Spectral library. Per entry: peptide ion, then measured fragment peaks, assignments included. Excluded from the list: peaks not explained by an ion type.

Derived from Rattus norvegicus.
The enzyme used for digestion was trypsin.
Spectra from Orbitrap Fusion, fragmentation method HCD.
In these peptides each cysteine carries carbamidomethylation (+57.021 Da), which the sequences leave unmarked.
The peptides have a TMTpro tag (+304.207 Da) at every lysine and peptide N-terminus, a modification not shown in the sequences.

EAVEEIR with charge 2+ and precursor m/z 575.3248
158.092 12 y1-17
175.119 62 y1
231.098 3 internal EE-28
241.082 3 internal EE-18
259.092 7 internal EE
271.176 14 y2-17
288.203 100 y2
300.155 3 internal AVE
305.214 8 intact tag
358.160 3 internal VEE
400.218 3 y3-17
406.262 5 a1
417.245 22 y3
429.198 5 internal AVEE
434.257 17 b1
505.294 22 b2
529.261 3 y4-17
546.288 3 y4
604.362 23 b3
645.355 5 y5
705.410 4 a4
716.393 27 y6
733.405 28 b4
834.453 6 a5
862.447 29 b5
Confidence: 99%

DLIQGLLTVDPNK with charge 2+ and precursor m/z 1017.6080
299.171 3 internal IQG
305.214 29 intact tag
420.241 47 b1
451.320 33 y1
505.331 7 a2
533.325 33 b2
565.363 8 y2
618.415 9 a3
646.409 28 b3
662.415 100 y3
774.467 22 b4
777.442 16 y4
831.489 18 b5
876.511 4 y5
916.578 8 a6
944.572 18 b6
977.556 6 y6
1057.656 14 b7
1140.696 8 b8-18
1158.704 4 b8
1239.764 3 b9-18
1372.799 13 b10
Confidence: 99%